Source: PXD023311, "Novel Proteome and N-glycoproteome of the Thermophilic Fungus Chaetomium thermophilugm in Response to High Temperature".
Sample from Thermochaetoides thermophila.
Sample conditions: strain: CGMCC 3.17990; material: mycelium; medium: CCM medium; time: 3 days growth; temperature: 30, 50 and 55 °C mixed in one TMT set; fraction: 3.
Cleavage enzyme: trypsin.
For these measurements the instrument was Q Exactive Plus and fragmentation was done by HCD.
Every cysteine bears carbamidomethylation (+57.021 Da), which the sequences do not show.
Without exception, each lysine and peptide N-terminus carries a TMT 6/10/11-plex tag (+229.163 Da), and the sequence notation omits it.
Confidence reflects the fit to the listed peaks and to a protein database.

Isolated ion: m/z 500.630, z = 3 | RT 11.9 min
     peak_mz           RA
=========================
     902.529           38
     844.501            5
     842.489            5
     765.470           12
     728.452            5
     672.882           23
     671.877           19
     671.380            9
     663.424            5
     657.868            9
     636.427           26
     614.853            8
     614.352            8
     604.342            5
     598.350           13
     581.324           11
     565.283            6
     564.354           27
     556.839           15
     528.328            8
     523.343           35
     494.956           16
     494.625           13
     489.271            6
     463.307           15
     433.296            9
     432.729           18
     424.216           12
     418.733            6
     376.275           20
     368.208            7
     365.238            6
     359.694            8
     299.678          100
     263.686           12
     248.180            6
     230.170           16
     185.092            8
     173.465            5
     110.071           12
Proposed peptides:
1. RPDHEIFK	99%
Calculated mass: 1498.8662 Da
Bond coverage: 5 of 7
From protein: L-glutamate gamma-semialdehyde dehydrogenase (CTHT_0060010, G0SEX2)
Position in protein: 423-430
Protein's organism: Chaetomium thermophilum
Precursor neutral mass: 1498.868 Da
Stretches of unproven order: R1-D3
Marked peaks: 110.071 is immonium H, 230.170 is intact tag, 299.678 is b3++, 359.694 is b4-NH3++, 368.208 is b4++, 376.275 is y1, 424.216 is b5-NH3++, 432.729 is b5++, 489.271 is b6++, 494.625 is parent-H2O+++, 494.956 is parent-NH3+++, 523.343 is y2, 581.324 is b3-NH3, 598.350 is b3, 636.427 is y3, 765.470 is y4, 902.529 is y5